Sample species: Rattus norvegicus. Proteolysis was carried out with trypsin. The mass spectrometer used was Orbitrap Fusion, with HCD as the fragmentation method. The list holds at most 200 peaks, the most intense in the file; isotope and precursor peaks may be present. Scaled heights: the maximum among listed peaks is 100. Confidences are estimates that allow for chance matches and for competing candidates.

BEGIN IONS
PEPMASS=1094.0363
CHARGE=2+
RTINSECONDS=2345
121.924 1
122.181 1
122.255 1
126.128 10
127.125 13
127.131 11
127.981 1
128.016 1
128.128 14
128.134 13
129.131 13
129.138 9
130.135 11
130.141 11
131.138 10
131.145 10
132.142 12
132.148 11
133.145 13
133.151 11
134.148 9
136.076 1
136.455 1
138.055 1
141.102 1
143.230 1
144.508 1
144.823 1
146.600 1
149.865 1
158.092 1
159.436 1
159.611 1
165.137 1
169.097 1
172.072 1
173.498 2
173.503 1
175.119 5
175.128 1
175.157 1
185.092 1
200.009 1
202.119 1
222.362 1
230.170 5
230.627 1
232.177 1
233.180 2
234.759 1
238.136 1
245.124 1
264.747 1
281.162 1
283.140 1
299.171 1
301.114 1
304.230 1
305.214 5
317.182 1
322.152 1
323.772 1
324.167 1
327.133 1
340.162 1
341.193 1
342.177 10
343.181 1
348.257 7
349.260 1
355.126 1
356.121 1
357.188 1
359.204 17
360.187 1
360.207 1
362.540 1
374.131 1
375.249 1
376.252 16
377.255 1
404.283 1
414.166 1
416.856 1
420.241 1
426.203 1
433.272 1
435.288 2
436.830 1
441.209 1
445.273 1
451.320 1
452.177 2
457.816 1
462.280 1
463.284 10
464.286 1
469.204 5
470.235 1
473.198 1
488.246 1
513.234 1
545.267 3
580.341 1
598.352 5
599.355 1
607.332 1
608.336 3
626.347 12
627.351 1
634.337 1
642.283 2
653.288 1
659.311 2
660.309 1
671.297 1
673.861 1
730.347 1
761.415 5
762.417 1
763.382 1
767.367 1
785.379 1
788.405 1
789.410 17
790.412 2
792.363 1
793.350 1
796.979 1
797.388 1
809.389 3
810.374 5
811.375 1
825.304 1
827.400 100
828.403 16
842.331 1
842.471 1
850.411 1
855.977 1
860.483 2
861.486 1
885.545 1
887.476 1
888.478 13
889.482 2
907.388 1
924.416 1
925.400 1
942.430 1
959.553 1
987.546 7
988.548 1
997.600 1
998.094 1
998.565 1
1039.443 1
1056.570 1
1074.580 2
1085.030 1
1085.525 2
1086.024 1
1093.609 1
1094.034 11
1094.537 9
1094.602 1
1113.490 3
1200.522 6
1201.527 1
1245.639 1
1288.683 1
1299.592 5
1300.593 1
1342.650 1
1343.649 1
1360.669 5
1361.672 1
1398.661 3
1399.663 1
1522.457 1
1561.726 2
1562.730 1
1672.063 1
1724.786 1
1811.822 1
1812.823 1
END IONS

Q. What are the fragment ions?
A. y1 at 175.119 | y3 at 359.204 | y4 at 488.246 | y5 at 545.267 | y6 at 659.311 | y7 at 730.347 | y8 at 827.400 | y9 at 942.430 | y11 at 1113.490 | y12 at 1200.522 | y13 at 1299.592 | y14 at 1398.661 | y15 at 1561.726 | y16 at 1724.786 | y17 at 1811.822 | b1 at 376.252 | b2 at 463.284 | b3 at 626.347 | b4 at 789.410 | b5 at 888.478 | b6 at 987.546 | b7 at 1074.580 | b9 at 1245.639 | b10 at 1360.669 | y1-NH3 at 158.092 | y2-NH3 at 245.124 | y3-H2O at 341.193 | y3-NH3 at 342.177 | y4-H2O at 470.235 | y6-NH3 at 642.283 | y8-H2O at 809.389 | y8-NH3 at 810.374 | y9-H2O at 924.416 | y9-NH3 at 925.400 | y10-NH3 at 1039.443 | b2-H2O at 445.273 | b3-H2O at 608.336 | b7-H2O at 1056.570 | b10-H2O at 1342.650 | a1 at 348.257 | a2 at 435.288 | a3 at 598.352 | a4 at 761.415 | a5 at 860.483 | a6 at 959.553 | parent-H2O 2+ at 1085.030 | parent-NH3 2+ at 1085.525 | parent 2+ at 1094.034 | int(PA-CO) at 141.102 | int(PA) at 169.097 | int(GN) at 172.072 | int(PS) at 185.092 | int(PAN) at 283.140 | int(NGE) at 301.114 | int(YY) at 327.133 | int(PANG) at 340.162 | int(SGND) at 374.131 | int(SYY) at 414.166 | int(YYV) at 426.203 | int(PANGE) at 469.204 | int(SYYV) at 513.234 | Y immonium at 136.076 | whole tag at 305.214 | reporter at 126.128 | reporter at 127.125 | reporter at 127.131 | reporter at 128.128 | reporter at 128.134 | reporter at 129.131 | reporter at 129.138 | reporter at 130.135 | reporter at 130.141 | reporter at 131.138 | reporter at 131.145 | reporter at 132.142 | reporter at 132.148 | reporter at 133.145 | reporter at 133.151 | reporter at 134.148 | y3-NH3 isotope at 343.181 | a1 isotope at 349.260 | y3 isotope at 360.207 | b1 isotope at 377.255 | b2 isotope at 464.286 | a3 isotope at 599.355 | b3 isotope at 627.351 | y6 isotope at 660.309 | a4 isotope at 762.417 | b4 isotope at 790.412 | y8-NH3 isotope at 811.375 | y8 isotope at 828.403 | a5 isotope at 861.486 | b5 isotope at 889.482 | b6 isotope at 988.548 | parent-NH3 2+ isotope at 1086.024 | parent 2+ isotope at 1094.537 | y12 isotope at 1201.527 | y13 isotope at 1300.593 | b10-H2O isotope at 1343.649 | b10 isotope at 1361.672 | y14 isotope at 1399.663 | y15 isotope at 1562.730 | y17 isotope at 1812.823

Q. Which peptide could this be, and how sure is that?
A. (+304.21)-ASYYVVSGNDPANGEPSR
P(correct): 0.99